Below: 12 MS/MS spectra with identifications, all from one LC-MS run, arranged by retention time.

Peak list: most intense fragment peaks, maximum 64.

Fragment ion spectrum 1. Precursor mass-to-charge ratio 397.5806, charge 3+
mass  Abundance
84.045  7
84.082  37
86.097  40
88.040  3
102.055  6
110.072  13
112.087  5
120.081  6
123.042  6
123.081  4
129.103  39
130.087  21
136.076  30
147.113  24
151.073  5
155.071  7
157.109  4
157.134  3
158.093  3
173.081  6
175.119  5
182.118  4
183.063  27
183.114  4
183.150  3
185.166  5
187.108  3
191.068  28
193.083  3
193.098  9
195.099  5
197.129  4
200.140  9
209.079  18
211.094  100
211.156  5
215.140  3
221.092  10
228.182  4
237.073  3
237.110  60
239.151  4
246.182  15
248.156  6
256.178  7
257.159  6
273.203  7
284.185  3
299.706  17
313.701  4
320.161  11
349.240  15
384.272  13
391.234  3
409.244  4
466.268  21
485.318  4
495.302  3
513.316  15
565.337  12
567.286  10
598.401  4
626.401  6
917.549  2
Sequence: RVKELVGYVK
Confidence: 99%
Intensity explained: 46%
Peak identities: 147.11 [y1], 246.18 [y2], 409.24 [y3], 466.27 [y4], 565.34 [y5], 256.18 [b2], 384.27 [b3], 513.32 [b4], 257.16 [b4^2], 626.40 [b5], 313.70 [b5^2], 129.10 [y1-H2O], 130.09 [y1-NH3], 391.23 [y3-H2O], 917.55 [y8-H2O], 239.15 [b2-NH3], 495.30 [b4-H2O], 248.16 [b4-H2O^2], 228.18 [a2], 485.32 [a4], 598.40 [a5], 320.16 [int VGY], 84.05 [imm E-H2O], 84.08 [imm K-NH3], 86.10 [imm L/I], 102.06 [imm E], 112.09 [imm R-NH3], 136.08 [imm Y]

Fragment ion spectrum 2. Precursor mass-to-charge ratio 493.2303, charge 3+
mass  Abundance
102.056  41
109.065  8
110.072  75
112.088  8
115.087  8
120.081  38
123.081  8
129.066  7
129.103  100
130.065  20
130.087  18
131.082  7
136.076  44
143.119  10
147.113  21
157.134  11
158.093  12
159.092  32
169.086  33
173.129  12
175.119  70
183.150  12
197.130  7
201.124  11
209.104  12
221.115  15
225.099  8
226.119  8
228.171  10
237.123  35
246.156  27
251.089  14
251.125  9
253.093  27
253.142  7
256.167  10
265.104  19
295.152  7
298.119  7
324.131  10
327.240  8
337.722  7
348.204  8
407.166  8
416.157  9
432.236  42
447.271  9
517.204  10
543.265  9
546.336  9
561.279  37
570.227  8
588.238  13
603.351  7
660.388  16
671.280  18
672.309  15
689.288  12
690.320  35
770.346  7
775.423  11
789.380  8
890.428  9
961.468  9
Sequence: TYDHATVEEWAR
Confidence: 99%
Intensity explained: 57%
Peak identities: 175.12 [y1], 246.16 [y2], 432.24 [y3], 561.28 [y4], 690.32 [y5], 789.38 [y6], 890.43 [y7], 961.47 [y8], 517.20 [b4], 588.24 [b5], 689.29 [b6], 158.09 [y1-NH3], 543.27 [y4-H2O], 672.31 [y5-H2O], 570.23 [b5-H2O], 671.28 [b6-H2O], 770.35 [b7-H2O], 237.12 [a2], 173.13 [int TV-CO], 201.12 [int TV], 209.10 [int HA], 225.10 [int DH-CO], 253.09 [int DH], 324.13 [int DHA], 416.16 [int YDH], 102.06 [imm E], 110.07 [imm H], 112.09 [imm R-NH3], 136.08 [imm Y], 159.09 [imm W]

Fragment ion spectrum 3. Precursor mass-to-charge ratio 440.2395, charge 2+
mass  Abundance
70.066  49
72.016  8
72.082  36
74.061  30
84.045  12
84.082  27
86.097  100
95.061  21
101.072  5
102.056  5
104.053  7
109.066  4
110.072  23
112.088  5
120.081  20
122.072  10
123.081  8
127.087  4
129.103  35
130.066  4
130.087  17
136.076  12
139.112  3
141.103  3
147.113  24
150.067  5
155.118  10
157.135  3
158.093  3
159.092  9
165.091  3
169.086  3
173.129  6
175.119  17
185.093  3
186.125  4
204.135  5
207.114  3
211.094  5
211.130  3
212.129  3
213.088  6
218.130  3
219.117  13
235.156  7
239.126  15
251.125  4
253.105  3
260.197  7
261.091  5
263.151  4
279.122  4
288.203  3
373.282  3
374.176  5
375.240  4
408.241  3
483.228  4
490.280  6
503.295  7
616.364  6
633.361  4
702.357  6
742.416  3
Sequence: M[Oxidation]VMELLK
Confidence: 90%
Other contenders: MVM[Oxidation]ELLK (confidence 10%)
Intensity explained: 44%
Peak identities, assuming the first: 147.11 [y1], 260.20 [y2], 373.28 [y3], 633.36 [y5], 129.10 [y1-H2O], 130.09 [y1-NH3], 219.12 [a2], 408.24 [precursor-CH4SO^2], 374.18 [int MEL], 72.08 [imm V], 84.05 [imm E-H2O], 84.08 [imm K-NH3], 86.10 [imm L/I], 102.06 [imm E], 104.05 [imm M]

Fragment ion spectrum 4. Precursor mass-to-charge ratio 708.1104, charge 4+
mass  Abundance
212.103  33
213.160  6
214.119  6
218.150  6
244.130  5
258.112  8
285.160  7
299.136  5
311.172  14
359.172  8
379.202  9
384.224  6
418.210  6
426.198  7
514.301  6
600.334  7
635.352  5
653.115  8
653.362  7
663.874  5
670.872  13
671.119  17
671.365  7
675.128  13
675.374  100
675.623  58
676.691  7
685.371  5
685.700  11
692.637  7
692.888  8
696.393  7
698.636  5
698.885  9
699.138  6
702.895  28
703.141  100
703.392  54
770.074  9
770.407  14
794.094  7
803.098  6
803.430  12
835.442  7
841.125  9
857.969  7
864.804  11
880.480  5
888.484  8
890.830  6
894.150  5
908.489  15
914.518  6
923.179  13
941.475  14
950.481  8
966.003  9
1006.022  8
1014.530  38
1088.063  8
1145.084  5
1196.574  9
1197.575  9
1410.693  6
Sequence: EAGVSPNFPDTSLSNRDVAGGGLRGLDK
Confidence: 90%
Intensity explained: 13%
Peak identities: 857.97 [y17^2], 908.49 [y18^2], 966.00 [y19^2], 1014.53 [y20^2], 676.69 [y20^3], 1088.06 [y21^2], 1145.08 [y22^2], 258.11 [b3], 244.13 [y2-H2O], 1006.02 [y20-NH3^2], 426.20 [b5-H2O]

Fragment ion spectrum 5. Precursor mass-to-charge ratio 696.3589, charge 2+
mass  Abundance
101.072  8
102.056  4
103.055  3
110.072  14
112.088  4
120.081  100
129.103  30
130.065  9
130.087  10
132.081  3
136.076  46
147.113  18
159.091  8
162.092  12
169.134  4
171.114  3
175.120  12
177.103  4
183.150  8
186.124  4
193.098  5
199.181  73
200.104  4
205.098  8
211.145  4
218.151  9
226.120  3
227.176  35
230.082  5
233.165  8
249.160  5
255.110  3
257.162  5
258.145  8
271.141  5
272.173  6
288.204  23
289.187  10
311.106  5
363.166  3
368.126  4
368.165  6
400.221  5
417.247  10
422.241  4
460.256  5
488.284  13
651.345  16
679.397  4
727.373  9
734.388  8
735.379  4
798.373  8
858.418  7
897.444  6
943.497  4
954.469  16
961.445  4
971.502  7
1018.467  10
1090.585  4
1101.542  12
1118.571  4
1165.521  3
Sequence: LLFGYM[Oxidation]YAQAAK
Confidence: 99%
Intensity explained: 69%
Peak identities: 147.11 [y1], 218.15 [y2], 289.19 [y3], 417.25 [y4], 488.28 [y5], 651.35 [y6], 798.37 [y7], 961.45 [y8], 1018.47 [y9], 1165.52 [y10], 227.18 [b2], 129.10 [y1-H2O], 130.09 [y1-NH3], 400.22 [y4-NH3], 734.39 [y7-CH4SO], 897.44 [y8-CH4SO], 954.47 [y9-CH4SO], 1101.54 [y10-CH4SO], 199.18 [a2], 177.10 [int FG-CO], 200.10 [int AQ], 205.10 [int FG], 271.14 [int AQA], 311.11 [int YM[Oxidation]], 363.17 [int YAQ], 368.13 [int GYM[Oxidation]], 101.07 [imm Q], 120.08 [imm F], 136.08 [imm Y]

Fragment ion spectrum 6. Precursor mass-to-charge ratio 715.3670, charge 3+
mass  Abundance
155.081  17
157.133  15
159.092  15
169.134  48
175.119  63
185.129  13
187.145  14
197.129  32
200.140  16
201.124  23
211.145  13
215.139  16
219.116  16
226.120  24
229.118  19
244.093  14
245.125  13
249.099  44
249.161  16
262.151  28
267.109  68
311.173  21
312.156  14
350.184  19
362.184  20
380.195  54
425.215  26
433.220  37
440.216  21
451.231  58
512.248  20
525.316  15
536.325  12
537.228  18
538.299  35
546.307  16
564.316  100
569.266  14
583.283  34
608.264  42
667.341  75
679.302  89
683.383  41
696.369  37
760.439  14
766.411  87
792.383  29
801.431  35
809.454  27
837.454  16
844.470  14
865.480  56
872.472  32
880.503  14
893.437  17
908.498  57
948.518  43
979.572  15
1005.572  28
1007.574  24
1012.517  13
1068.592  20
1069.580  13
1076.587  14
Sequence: NIDRIAPGAVEDTLAAC[Carbamidomethyl]MAR
Confidence: 90%
Intensity explained: 25%
Peak identities: 175.12 [y1], 537.23 [y4], 608.26 [y5], 679.30 [y6], 792.38 [y7], 893.44 [y8], 569.27 [y10^2], 683.38 [b6], 837.45 [b8], 908.50 [b9], 1007.57 [b10], 200.14 [a2], 880.50 [a9], 979.57 [a10], 226.12 [int APG]
Further peaks fit a co-eluting peptide: EHIALPVNEQM[Oxidation]VVELYSR (3+, m/z 715.03): 262.15 [y2], 267.11 [b2], 380.20 [b3], 425.22 [y3], 451.23 [b4], 538.30 [y4], 564.32 [b5], 667.34 [y5], 760.44 [b7], 766.41 [y6], 865.48 [y7], 1012.52 [y8]

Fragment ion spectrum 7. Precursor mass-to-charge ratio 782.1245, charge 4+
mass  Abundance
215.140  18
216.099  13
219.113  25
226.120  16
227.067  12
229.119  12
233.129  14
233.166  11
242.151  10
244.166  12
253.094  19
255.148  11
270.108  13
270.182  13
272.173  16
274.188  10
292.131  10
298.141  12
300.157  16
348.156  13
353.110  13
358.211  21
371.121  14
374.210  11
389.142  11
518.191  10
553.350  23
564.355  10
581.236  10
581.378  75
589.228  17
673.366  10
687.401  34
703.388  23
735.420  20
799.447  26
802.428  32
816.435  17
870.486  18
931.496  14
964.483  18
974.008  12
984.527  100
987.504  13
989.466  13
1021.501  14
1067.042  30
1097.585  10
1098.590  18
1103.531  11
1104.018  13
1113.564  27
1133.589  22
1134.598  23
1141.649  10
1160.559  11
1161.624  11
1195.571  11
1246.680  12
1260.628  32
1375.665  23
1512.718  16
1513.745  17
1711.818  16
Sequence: SIEDGSFAIIDHEAGAHDFEPAEWQVVR
Confidence: 90%
Intensity explained: 28%
Peak identities: 274.19 [y2], 687.40 [y5], 816.44 [y6], 984.53 [y8], 1113.56 [y9], 1260.63 [y10], 1375.67 [y11], 1512.72 [y12], 1711.82 [y15], 989.47 [y17^2], 1103.53 [y19^2], 1195.57 [y21^2], 292.13 [int GSF], 298.14 [int EPA]

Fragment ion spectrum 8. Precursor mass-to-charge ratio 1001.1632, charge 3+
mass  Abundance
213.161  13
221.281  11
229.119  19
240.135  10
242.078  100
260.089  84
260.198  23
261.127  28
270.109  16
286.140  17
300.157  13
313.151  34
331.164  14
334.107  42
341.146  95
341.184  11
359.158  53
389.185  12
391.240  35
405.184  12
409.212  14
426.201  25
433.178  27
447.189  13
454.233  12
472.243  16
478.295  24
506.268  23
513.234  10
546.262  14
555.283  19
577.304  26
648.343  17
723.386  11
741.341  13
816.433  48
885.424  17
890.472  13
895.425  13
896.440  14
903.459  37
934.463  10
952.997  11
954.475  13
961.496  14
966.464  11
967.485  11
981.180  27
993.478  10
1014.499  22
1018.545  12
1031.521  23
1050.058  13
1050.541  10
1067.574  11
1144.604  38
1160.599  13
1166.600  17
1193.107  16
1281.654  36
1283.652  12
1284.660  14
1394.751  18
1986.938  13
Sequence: DGSVIM[Oxidation]GEVIEM[Oxidation]SGGLLHIQSPAAADMIK
Confidence: 99%
Intensity explained: 69%
Peak identities: 260.20 [y2], 391.24 [y3], 506.27 [y4], 577.30 [y5], 648.34 [y6], 816.43 [y8], 903.46 [y9], 1031.52 [y10], 1144.60 [y11], 1281.65 [y12], 1394.75 [y13], 260.09 [b3], 359.16 [b4], 472.24 [b5], 1014.50 [y10-NH3], 242.08 [b3-H2O], 341.15 [b4-H2O], 454.23 [b5-H2O], 555.28 [b6-CH4SO], 741.34 [b8-CH4SO], 331.16 [a4], 213.16 [int VI], 229.12 [int EV], 240.14 [int PAA], 261.13 [int IM[Oxidation]], 286.14 [int GEV], 313.15 [int QSP], 334.11 [int M[Oxidation]GE], 426.20 [int PAAAD], 433.18 [int M[Oxidation]GEV], 447.19 [int IM[Oxidation]GE]

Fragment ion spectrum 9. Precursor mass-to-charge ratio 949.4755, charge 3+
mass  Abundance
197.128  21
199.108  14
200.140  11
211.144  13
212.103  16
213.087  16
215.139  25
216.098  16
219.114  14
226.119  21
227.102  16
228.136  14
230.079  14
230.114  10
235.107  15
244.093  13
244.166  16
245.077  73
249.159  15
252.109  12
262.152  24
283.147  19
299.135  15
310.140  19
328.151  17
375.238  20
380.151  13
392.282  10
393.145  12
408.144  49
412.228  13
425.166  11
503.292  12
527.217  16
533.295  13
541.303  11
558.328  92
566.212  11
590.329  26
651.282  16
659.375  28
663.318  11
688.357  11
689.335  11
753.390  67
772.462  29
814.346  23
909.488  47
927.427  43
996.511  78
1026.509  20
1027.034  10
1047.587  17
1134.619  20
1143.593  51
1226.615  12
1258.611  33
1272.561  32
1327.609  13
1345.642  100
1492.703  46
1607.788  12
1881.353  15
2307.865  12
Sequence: GHGLGNDYIVMDPTELSFQLTPSNIK
Confidence: 90%
Intensity explained: 27%
Peak identities: 558.33 [y5], 659.38 [y6], 772.46 [y7], 1047.59 [y9], 1134.62 [y10], 252.11 [b3], 651.28 [b7], 814.35 [b8], 927.43 [b9], 1026.51 [b10], 1272.56 [b12], 541.30 [y5-NH3], 228.14 [int GLG], 299.14 [int PSN], 310.14 [int PTE-H2O], 328.15 [int PTE]

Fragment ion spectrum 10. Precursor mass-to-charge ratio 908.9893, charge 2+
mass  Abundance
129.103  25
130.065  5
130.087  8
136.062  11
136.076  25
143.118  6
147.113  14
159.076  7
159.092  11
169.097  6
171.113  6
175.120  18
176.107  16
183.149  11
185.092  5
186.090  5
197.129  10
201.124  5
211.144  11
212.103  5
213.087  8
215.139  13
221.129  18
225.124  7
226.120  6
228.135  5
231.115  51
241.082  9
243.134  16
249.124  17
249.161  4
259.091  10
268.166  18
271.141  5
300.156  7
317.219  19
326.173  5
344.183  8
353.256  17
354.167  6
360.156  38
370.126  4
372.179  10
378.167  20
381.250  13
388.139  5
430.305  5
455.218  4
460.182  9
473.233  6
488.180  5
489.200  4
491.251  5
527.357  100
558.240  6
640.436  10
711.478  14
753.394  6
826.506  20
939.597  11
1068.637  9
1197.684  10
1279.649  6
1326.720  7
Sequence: FTELEEEIDALPLGIK
Confidence: 99%
Intensity explained: 72%
Peak identities: 147.11 [y1], 317.22 [y3], 430.31 [y4], 527.36 [y5], 640.44 [y6], 711.48 [y7], 826.51 [y8], 939.60 [y9], 1068.64 [y10], 1197.68 [y11], 1326.72 [y12], 249.12 [b2], 378.17 [b3], 491.25 [b4], 129.10 [y1-H2O], 130.09 [y1-NH3], 231.12 [b2-H2O], 360.16 [b3-H2O], 221.13 [a2], 143.12 [int LG-CO], 171.11 [int LG], 183.15 [int LP-CO], 211.14 [int LP], 215.14 [int EL-CO], 225.12 [int EL-H2O], 241.08 [int EE-H2O], 243.13 [int EL], 259.09 [int EE], 268.17 [int PLG], 300.16 [int IDA], 326.17 [int TEL-H2O], 344.18 [int TEL], 354.17 [int ELE-H2O], 370.13 [int EEE-H2O], 372.18 [int ELE], 381.25 [int LPLG], 388.14 [int EEE]

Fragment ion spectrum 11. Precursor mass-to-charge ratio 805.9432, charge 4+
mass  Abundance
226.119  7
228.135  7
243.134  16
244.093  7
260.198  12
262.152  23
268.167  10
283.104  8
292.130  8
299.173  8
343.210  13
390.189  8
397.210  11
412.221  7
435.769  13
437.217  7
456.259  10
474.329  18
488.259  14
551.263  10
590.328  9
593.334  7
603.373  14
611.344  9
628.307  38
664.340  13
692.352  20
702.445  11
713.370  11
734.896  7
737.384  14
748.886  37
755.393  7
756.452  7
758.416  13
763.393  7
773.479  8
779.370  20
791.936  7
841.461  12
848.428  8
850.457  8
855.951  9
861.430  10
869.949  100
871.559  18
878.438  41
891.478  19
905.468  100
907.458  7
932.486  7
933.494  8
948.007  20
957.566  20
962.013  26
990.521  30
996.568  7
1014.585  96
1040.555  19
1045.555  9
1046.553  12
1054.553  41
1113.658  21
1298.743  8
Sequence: ALRDGDWQVREVAIEALGQVGSPAVETLLK
Confidence: 99%
Intensity explained: 65%
Peak identities: 260.20 [y2], 474.33 [y4], 603.37 [y5], 702.45 [y6], 773.48 [y7], 435.77 [y8^2], 957.57 [y9], 1014.59 [y10], 1113.66 [y11], 1298.74 [y13], 456.26 [b4], 628.31 [b6], 713.37 [b12^2], 748.89 [b13^2], 869.95 [b15^2], 905.47 [b16^2], 962.01 [b17^2], 990.52 [b18^2], 1054.55 [b19^2], 755.39 [b21^3], 343.21 [y6-NH3^2], 756.45 [y7-NH3], 996.57 [y10-H2O], 861.43 [b15-NH3^2], 1045.56 [b19-H2O^2], 228.14 [int QV], 243.13 [int IE], 268.17 [int PAV], 299.17 [int LGQ], 397.21 [int PAVE], 611.34 [int PAVETL]

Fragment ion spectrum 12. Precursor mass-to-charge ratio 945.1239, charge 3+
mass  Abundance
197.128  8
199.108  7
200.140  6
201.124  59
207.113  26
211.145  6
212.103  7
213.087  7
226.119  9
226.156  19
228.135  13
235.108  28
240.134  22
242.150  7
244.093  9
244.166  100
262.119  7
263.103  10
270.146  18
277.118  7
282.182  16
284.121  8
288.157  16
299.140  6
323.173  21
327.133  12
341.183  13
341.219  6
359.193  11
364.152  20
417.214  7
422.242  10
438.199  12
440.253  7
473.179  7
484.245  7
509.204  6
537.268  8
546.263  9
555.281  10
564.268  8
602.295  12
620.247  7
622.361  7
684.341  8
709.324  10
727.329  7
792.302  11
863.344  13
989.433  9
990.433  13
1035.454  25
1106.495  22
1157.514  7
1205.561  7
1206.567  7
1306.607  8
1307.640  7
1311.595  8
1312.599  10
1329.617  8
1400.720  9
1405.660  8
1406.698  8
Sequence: TVSFEYFDPAATVVTVAGDFNGWDPK
Confidence: 99%
Intensity explained: 68%
Peak identities: 244.17 [y2], 359.19 [y3], 602.30 [y5], 1035.45 [y9], 1106.50 [y10], 1205.56 [y11], 1306.61 [y12], 201.12 [b2], 288.16 [b3], 564.27 [b5], 727.33 [b6], 989.43 [b8], 1157.51 [b10], 1329.62 [b12], 226.16 [y2-H2O], 341.18 [y3-H2O], 270.15 [b3-H2O], 417.21 [b4-H2O], 546.26 [b5-H2O], 709.32 [b6-H2O], 1311.60 [b12-H2O], 207.11 [int SF-CO], 213.09 [int DP], 228.14 [int VAG], 235.11 [int SF], 240.13 [int PAA], 244.09 [int AGD], 262.12 [int FN], 263.10 [int FD], 277.12 [int FE], 364.15 [int SFE], 440.25 [int PAATV], 473.18 [int NGWD], 1206.57 [y11+i], 1312.60 [b12-H2O+i]

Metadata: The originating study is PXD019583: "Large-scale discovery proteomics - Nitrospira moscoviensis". The specimen is from Nitrospira moscoviensis. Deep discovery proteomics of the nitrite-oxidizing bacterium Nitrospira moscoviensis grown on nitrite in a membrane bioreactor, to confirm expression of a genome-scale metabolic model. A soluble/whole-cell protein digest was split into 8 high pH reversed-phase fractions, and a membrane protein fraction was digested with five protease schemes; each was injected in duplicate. Recorded for this sample: strain: M-1; genome: NZ_CP011801.1; material: cells; medium: NOB mineral salts medium with nitrite; setting: membrane bioreactor, steady state; extract: membrane protein fraction (DDM solubilised). Proteolysis was carried out with trypsin. What were the spectra measured on? Q Exactive.